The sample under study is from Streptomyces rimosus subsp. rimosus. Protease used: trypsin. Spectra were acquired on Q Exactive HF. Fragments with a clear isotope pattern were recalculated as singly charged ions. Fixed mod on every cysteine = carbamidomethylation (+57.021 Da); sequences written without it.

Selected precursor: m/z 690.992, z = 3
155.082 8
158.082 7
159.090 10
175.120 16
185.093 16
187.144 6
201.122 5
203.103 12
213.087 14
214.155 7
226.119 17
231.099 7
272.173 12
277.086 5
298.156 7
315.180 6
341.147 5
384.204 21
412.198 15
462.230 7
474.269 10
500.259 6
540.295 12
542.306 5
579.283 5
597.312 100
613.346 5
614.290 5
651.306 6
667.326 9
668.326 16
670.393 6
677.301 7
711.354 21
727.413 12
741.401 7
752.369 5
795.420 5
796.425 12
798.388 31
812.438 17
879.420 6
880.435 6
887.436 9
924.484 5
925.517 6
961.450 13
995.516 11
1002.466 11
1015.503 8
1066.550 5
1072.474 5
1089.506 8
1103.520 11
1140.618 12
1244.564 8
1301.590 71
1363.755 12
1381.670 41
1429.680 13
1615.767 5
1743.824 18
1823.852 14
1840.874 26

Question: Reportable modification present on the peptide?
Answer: No, none to report.

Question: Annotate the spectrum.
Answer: 597.312 is y5+, 1301.590 is y11+, 798.388 is y7+, 1840.874 is y16+, 711.354 is y6+, 1743.824 is y15+, 226.119 is internal PGA, 175.120 is y1+, 412.198 is internal PGAW, 1823.852 is y16-NH3+, 213.087 is b2-H2O+, 1429.680 is y12+, 961.450 is y8+, 540.295 is internal PGAWK, 203.103 is a2+, 272.173 is y2+, 159.090 is W immonium, 155.082 is internal PG, 1089.506 is y9+, 231.099 is b2+, 500.259 is y4+, 315.180 is internal WK, 341.147 is internal PDQ, 752.369 is b7-H2O+, 1072.474 is y9-NH3+, 1615.767 is y13+

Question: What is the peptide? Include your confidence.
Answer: ETPGAWKPDQYSNPNNPR
Match probability: 99%

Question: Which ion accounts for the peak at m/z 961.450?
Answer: m/z 961.450 is labelled y8+, which refers to the last 8 residues (YSNPNNPR), charge 1+.

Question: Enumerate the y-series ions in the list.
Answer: y1, y2, y4, y5, y6, y7, y8, y9, y11, y12, y13, y15 and y16.

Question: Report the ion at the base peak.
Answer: m/z 597.312 is due to y5+, that is, the last 5 residues (PNNPR), charge 1+.